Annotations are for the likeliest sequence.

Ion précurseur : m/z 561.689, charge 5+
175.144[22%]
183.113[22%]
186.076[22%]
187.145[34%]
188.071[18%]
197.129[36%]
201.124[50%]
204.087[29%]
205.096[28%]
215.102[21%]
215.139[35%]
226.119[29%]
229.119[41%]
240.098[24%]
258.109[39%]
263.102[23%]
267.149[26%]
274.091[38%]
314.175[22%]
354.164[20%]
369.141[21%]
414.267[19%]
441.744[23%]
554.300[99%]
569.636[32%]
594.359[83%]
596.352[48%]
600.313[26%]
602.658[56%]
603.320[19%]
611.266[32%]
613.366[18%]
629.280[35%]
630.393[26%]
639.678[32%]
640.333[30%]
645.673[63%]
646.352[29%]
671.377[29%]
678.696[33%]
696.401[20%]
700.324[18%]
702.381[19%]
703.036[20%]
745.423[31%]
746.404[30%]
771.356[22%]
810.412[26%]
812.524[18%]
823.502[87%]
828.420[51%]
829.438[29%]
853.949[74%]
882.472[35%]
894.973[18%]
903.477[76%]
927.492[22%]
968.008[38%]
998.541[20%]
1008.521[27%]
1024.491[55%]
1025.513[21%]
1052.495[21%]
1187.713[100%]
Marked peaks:
630.39 → y5
745.42 → y6 +D
882.47 → y7 +H
441.74 → y7²⁺
554.30 → y9²⁺ +PQ
746.40 → y12²⁺ +LRD
853.95 → y14²⁺ +SQ
569.64 → y14³⁺
903.48 → y15²⁺ +V
602.66 → y15³⁺
968.01 → y16²⁺ +E
645.67 → y16³⁺
678.70 → y17³⁺ +V
702.38 → y18³⁺ +A
629.28 → b5
700.32 → b6 +A
771.36 → b7 +A
613.37 → y5-NH3
894.97 → y15-NH3²⁺
1008.52 → y17-H2O²⁺
354.16 → b3-H2O
611.27 → b5-H2O
215.14 → a2
Assignment: EIEQEAAVEVSQLRDPQHDLDRVK, 90%
Formula: C118H194N36O43 | Intensity explained: 39% | Bonds covered: 11 of 23 | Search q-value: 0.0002 | Precursor neutral mass: 2803.409 Da

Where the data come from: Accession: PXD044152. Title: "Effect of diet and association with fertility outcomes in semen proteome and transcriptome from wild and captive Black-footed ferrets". Organism(s): Mustela nigripes. Conditions of this sample: material: semen (pooled by diet group); method: C18 nanoLC 60 min, Orbitrap Exploris 480, data-dependent acquisition. Peptides were produced with trypsin as the protease.